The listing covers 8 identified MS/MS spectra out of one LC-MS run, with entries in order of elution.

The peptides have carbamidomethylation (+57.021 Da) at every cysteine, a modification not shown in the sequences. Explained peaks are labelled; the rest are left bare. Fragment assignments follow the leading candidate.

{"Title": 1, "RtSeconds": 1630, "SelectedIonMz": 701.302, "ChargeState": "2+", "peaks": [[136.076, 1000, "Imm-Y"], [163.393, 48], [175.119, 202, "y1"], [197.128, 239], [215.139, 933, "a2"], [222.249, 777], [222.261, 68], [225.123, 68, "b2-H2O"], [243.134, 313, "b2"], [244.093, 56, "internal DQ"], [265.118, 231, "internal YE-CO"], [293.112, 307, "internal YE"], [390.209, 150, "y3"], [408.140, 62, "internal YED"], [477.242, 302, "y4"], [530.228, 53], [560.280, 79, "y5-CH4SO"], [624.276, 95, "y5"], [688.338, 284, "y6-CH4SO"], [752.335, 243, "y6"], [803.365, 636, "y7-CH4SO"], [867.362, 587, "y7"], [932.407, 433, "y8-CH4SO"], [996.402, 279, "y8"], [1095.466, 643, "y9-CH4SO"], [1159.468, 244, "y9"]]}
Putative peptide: EIYEDQM(+15.99)SSQR (confident, 99%)
Intensity explained: 86%

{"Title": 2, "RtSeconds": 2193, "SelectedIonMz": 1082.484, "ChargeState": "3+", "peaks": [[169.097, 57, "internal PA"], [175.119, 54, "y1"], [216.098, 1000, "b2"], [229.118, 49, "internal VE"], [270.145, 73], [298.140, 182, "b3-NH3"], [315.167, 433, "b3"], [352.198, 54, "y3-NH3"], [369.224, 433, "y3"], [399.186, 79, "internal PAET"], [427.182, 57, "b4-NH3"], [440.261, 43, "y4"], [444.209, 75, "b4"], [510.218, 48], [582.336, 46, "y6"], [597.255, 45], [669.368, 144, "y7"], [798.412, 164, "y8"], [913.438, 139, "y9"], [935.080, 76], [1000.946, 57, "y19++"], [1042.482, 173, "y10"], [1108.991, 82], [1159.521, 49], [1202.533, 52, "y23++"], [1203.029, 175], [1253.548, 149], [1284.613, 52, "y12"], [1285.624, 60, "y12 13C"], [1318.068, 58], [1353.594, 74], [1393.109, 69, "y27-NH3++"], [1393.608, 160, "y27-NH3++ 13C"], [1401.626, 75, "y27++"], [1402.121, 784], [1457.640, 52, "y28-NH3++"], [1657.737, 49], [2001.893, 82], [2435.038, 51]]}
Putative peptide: TNVEPAETSTSQGSAENEENKEDESAAAPPR (fairly confident, 90%)
Intensity explained: 68%
Taxon: Cajanus cajan

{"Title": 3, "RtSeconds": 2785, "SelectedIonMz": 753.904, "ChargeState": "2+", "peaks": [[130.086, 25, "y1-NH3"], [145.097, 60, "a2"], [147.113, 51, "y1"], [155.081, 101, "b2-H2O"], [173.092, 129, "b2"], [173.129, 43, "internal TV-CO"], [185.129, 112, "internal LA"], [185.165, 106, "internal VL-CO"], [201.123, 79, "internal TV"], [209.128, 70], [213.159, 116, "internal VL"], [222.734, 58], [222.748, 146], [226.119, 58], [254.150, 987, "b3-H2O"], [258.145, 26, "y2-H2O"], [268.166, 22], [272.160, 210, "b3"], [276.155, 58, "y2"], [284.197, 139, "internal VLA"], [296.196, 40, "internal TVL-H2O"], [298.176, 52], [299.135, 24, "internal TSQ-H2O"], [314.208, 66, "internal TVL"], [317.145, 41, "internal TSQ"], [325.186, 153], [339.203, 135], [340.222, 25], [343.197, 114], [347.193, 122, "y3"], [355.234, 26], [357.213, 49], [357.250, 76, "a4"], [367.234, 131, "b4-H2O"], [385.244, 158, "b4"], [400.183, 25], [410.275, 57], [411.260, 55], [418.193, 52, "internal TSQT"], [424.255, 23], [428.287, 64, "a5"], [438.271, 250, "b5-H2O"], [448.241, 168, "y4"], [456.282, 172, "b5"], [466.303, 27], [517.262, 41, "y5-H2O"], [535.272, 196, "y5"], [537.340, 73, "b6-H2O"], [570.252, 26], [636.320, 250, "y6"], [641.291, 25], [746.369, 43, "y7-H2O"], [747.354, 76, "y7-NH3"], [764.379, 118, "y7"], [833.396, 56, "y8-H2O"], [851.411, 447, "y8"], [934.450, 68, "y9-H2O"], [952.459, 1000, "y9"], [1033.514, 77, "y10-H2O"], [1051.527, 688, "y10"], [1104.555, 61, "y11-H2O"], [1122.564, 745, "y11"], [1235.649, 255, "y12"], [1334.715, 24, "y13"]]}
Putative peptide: ATVLAVTSQTSTAEK (confident, 99%)
Intensity explained: 87%
Taxon: Cajanus cajan

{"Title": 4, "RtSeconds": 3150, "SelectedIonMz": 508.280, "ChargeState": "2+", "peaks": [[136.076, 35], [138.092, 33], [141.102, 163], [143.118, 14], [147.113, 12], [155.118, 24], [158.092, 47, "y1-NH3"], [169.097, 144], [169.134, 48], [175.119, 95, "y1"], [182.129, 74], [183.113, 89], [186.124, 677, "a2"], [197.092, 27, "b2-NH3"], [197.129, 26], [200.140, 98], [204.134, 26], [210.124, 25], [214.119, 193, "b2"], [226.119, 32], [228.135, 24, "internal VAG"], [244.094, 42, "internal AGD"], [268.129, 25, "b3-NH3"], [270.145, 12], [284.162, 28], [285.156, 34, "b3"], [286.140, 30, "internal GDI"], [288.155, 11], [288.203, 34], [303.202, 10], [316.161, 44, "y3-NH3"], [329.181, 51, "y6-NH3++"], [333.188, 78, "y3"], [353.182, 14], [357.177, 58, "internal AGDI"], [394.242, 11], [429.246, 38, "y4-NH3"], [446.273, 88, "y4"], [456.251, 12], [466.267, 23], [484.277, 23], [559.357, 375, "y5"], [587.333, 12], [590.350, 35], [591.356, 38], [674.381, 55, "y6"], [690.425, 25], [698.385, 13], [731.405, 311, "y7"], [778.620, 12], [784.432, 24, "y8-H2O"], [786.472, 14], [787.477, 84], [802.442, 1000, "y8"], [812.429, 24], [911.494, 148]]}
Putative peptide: NVAGDIIGTR (confident, 99%)
Intensity explained: 70%
Taxon: Cajanus cajan

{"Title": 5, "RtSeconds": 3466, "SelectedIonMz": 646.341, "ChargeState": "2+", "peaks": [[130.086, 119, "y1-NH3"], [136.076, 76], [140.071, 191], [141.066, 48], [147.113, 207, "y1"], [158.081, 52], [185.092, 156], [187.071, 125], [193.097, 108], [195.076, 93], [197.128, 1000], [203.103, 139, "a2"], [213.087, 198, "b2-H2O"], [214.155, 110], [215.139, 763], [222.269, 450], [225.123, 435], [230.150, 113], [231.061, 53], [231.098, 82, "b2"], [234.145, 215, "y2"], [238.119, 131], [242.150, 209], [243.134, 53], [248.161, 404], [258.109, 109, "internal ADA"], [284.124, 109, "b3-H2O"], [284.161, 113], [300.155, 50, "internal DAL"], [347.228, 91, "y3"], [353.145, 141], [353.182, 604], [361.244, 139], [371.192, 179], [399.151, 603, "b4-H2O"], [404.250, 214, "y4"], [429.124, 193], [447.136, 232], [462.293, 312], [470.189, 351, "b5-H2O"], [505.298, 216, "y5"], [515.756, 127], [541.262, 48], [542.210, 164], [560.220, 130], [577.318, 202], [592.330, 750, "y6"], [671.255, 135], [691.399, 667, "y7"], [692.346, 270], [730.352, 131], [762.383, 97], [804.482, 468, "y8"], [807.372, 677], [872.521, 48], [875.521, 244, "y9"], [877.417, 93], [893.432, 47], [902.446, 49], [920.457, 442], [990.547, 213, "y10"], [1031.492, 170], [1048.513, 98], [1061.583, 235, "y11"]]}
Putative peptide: ETADALVSTGLSK (confident, 99%)
Intensity explained: 36%
Probably co-isolated: ELQIDDDTLTK (2+), giving 243.134 [b2], 248.161 [y2], 361.244 [y3], 371.192 [b3], 462.293 [y4], 577.318 [y5], 692.346 [y6], 807.372 [y7], 920.457 [y8], 1048.513 [y9]

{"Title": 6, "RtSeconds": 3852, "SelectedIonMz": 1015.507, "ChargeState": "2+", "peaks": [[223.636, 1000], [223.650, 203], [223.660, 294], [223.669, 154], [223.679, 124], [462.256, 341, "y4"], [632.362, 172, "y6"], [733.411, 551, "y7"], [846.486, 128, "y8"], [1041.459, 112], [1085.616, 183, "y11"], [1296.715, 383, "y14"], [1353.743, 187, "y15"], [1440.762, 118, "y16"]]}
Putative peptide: SSANETSGPGGPAAITGITVDK (fairly confident, 90%)
Intensity explained: 52%
Taxon: Cajanus cajan

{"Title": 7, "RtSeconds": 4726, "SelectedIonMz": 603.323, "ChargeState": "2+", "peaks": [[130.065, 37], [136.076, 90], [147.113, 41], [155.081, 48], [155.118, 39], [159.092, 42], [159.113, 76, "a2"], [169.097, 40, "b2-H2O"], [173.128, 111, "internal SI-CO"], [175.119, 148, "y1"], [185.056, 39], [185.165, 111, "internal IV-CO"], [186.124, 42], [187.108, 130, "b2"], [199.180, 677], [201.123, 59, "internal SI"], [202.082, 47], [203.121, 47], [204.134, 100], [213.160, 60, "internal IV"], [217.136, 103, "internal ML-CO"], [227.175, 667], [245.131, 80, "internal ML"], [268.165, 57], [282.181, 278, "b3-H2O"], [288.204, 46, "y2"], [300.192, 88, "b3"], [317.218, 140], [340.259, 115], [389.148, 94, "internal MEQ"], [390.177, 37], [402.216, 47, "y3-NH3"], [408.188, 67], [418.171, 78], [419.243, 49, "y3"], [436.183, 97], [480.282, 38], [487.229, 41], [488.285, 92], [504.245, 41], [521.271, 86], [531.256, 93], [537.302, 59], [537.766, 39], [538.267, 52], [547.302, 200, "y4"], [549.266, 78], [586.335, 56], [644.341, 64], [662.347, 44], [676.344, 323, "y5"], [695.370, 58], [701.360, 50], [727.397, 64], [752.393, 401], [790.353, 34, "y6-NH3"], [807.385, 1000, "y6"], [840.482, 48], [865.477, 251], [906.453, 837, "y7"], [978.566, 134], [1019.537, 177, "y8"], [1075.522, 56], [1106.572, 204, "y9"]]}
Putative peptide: VSIVMEQMLR (confident, 99%)
Intensity explained: 50%
Probably co-isolated: ILIIGGTGYIGK (2+), giving 147.113 [y1], 204.134 [y2], 227.175 [b2], 317.218 [y3], 340.259 [b3], 480.282 [y4], 537.302 [y5], 695.370 [y7], 752.393 [y8], 865.477 [y9], 978.566 [y10]

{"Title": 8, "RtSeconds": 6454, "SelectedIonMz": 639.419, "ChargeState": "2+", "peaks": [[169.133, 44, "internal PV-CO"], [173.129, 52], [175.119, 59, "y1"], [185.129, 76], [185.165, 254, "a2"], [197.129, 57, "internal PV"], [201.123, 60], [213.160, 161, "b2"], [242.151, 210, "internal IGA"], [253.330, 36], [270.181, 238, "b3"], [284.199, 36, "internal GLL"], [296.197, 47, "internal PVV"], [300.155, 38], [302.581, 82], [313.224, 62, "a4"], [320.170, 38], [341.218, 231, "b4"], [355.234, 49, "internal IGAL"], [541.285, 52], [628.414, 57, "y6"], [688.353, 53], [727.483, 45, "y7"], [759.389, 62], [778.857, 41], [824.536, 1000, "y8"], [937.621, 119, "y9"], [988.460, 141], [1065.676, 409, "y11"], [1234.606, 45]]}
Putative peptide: VIGALPVVGLLAR (confident, 99%)
Intensity explained: 80%
Taxon: Cajanus cajan
Probably co-isolated: LASLADLFVNDAFGTAHR (3+), giving 185.129 [b2], 541.285 [y5], 688.353 [y6], 759.389 [y7], 988.460 [y9]

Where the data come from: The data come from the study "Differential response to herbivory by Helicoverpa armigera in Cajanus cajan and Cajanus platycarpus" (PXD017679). The sample was prepared from Cajanus cajan. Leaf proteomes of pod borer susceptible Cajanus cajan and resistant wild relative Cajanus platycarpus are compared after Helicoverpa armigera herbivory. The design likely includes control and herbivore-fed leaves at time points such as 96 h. Conditions of this sample: material: leaf. Proteins were subjected to digestion with trypsin. The peptides were measured on Q Exactive HF.